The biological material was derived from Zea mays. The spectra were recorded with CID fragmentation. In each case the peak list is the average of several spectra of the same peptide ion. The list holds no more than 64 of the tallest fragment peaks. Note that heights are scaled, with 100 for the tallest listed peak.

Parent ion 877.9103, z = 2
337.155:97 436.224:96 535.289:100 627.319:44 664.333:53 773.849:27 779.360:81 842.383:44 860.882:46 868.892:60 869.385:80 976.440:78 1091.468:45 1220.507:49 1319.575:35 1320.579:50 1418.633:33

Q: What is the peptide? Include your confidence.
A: AHQVVEDGYEFFASR, 0.99

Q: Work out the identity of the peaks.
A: b3 at 337.155 | b4 at 436.224 | b5 at 535.289 | y5 at 627.319 | b6 at 664.333 | y13^2 at 773.849 | b7 at 779.360 | y14^2 at 842.383 | precursor-18^2 at 868.892 | precursor-17^2 at 869.385 | y8 at 976.440 | y9 at 1091.468 | y10 at 1220.507 | y11 at 1319.575 | y11 iso1 at 1320.579 | y12 at 1418.633